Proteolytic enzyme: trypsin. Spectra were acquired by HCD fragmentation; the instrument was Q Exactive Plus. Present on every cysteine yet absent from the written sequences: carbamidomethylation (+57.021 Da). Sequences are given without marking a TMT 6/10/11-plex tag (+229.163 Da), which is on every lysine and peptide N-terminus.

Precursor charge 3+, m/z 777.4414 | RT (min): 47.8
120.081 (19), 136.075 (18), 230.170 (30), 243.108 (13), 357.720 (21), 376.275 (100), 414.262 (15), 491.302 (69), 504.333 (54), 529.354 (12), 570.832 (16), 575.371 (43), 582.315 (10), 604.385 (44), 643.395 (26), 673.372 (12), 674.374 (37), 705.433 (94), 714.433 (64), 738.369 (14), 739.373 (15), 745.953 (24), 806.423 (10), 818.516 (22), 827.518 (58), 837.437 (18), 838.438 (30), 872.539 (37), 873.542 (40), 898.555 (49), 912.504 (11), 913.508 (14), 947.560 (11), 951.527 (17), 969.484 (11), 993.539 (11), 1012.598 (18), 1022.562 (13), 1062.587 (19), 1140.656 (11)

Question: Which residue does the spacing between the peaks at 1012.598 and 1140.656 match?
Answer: Delta = 128.058; match: glutamine (Q) (residue mass 128.059).

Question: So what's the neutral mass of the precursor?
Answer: 2329.302 Da, obtained as 3 × (m/z − 1.00728).

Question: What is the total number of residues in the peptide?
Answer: 17 residues.

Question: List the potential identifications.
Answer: SVLNALANQQDEITLDK
Confidence: 0.99

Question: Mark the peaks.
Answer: 230.170 -> tag ion, 243.108 -> NQ internal, 376.275 -> y1, 491.302 -> y2, 529.354 -> b3, 604.385 -> y3, 643.395 -> b4, 705.433 -> y4, 714.433 -> b5, 818.516 -> y5, 827.518 -> b6, 898.555 -> b7, 947.560 -> y6, 1012.598 -> b8, 1062.587 -> y7, 1140.656 -> b9
Likely co-fragmented peptide: YDMVVLATGM[Oxidation]QPSLAGAK (3+, m/z 776.09): 504.333 -> y3, 575.371 -> y4, 738.369 -> b4, 837.437 -> b5, 872.539 -> y7